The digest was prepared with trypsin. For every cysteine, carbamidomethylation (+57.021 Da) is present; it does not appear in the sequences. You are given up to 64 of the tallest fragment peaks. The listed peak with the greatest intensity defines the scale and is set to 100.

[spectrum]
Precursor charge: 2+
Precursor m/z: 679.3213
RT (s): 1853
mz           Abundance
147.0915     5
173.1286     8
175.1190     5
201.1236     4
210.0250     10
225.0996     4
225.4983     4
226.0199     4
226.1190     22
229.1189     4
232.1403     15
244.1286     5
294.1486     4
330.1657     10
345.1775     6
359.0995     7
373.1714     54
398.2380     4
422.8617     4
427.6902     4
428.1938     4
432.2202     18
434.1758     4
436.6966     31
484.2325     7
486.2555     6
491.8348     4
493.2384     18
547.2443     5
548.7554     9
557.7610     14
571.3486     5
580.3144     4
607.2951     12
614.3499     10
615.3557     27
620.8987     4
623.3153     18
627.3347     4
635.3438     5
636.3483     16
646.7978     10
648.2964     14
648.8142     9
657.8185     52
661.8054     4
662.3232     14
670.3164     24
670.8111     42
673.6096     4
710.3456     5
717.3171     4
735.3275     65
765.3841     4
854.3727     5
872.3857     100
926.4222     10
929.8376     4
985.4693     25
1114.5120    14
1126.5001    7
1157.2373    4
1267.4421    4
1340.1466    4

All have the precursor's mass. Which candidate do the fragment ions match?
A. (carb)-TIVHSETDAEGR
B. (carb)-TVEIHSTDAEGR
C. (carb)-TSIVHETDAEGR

Answer: B, (carb)-TVEIHSTDAEGR.

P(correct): 0.90
Matched peaks:
y1: 175.1190
y2: 232.1403
y4: 432.2202
y5: 547.2443
y6: 648.2964
y7: 735.3275
y8: 872.3857
y8²⁺: 436.6966
y9: 985.4693
y9²⁺: 493.2384
y10: 1114.5120
y10²⁺: 557.7610
y11²⁺: 607.2951
b2: 244.1286
b3: 373.1714
b4: 486.2555
b5: 623.3153
b6: 710.3456
b8: 926.4222
b10: 1126.5001
y7-H2O: 717.3171
y8-H2O: 854.3727
y8-H2O²⁺: 427.6902
y9-H2O²⁺: 484.2325
y10-H2O²⁺: 548.7554
b2-H2O: 226.1190
a3: 345.1775
precursor-H2O²⁺: 670.3164
precursor-NH3²⁺: 670.8111
internal-VE-CO: 201.1236
internal-HS: 225.0996
internal-VE: 229.1189
y8-H2O²⁺ M+1: 428.1938